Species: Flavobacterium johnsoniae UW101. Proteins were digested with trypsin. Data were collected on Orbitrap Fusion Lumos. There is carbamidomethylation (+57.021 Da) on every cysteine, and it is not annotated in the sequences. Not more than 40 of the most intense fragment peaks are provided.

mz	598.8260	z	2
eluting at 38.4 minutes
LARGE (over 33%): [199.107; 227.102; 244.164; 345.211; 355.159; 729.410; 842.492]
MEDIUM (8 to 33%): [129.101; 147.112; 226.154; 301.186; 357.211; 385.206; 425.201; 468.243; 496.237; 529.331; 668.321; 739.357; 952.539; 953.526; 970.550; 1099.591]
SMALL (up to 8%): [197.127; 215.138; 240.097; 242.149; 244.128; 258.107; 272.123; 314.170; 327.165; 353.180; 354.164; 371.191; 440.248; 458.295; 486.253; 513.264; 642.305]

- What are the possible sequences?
  PEQLEAAITPK
Reliability: high, 99%

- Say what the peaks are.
  129.10 -> y1-H2O, 147.11 -> y1, 197.13 -> int IT-H2O, 199.11 -> a2, 215.14 -> int IT, 226.15 -> y2-H2O, 227.10 -> b2, 240.10 -> int EQ-H2O, 242.15 -> int QL, 244.16 -> y2, 258.11 -> int EQ, 272.12 -> int EAA, 314.17 -> int LEA, 327.17 -> a3, 345.21 -> y3, 353.18 -> int EQL-H2O, 355.16 -> b3, 357.21 -> int AAIT, 371.19 -> int EQL, 385.21 -> int LEAA, 440.25 -> a4, 458.30 -> y4, 468.24 -> b4, 529.33 -> y5, 668.32 -> b6, 729.41 -> y7, 739.36 -> b7, 842.49 -> y8, 952.54 -> y9-H2O, 953.53 -> y9-NH3, 970.55 -> y9, 1099.59 -> y10